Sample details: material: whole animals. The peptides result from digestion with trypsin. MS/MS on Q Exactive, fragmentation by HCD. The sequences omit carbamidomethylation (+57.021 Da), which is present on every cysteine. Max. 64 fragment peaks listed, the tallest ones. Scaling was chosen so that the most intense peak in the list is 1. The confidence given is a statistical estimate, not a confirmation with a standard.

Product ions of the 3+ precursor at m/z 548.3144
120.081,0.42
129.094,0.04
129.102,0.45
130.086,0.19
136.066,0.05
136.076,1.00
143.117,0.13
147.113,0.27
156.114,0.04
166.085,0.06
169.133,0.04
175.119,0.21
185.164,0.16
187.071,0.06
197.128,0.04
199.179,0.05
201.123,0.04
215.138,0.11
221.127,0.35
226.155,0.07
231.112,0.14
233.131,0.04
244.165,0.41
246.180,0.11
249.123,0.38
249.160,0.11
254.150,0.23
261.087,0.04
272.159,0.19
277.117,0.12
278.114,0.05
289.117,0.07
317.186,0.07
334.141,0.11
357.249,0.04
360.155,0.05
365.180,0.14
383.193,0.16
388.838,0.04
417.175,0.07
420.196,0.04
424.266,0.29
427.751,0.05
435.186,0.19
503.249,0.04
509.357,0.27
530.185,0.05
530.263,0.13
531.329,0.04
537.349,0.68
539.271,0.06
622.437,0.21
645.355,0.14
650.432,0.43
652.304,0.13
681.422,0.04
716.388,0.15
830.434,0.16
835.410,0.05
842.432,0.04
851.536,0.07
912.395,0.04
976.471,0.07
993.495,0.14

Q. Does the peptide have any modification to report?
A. No reportable modification.

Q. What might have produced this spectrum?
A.
- RGPLIIYNADNGIVK (high)

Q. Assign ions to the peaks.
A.
y1+ 147.113
y2+ 246.180
y6+ 645.355
y7+ 716.388
y8+ 830.434
y9+ 993.495
b4+ 424.266
b5+ 537.349
b6+ 650.432
y1-H2O+ 129.102
y1-NH3+ 130.086
y9-NH3+ 976.471
a5+ 509.357
a6+ 622.437
immonium Y 136.076

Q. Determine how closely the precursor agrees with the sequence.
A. Calculation gives m/z 548.3140, hence an error of +0.7 ppm.